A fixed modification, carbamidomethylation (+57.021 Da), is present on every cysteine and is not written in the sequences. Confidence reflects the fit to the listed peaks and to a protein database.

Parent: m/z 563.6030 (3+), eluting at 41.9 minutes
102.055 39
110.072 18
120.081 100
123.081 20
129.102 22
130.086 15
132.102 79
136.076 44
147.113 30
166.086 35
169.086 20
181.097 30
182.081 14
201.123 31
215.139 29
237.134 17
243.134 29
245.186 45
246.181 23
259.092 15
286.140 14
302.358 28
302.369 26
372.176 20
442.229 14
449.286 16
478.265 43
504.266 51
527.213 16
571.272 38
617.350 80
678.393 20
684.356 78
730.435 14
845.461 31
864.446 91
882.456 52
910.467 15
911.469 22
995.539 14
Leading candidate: FDYTSTEDILEEVK, probability 0.99
Modified residues: none
Chemical formula: C75H113N15O29
Calculated mass: 1687.7829 Da
Error: +2.5 ppm
Explained intensity: 36%
Bonds covered: 7 of 13
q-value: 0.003
Order not fixed by the main ion series: F1-T4, S5-E7
Ions assigned: 102.055: imm. E, 120.081: imm. F, 129.102: y1-H2O, 130.086: y1-NH3, 136.076: imm. Y, 147.113: y1, 246.181: y2, 372.176: internal LEE, 504.266: y4, 527.213: b4, 617.350: y5, 730.435: y6, 845.461: y7
Likely interfering peptide: HVIVTQVGDLFPSFK (3+), giving 237.134: b2, 449.286: b4, 478.265: y4, 678.393: b6, 910.467: y8

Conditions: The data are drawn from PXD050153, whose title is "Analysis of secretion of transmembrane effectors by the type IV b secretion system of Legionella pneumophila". Sampled organism(s): Legionella pneumophila. Cleaved with trypsin. Measured on Q Exactive (HCD).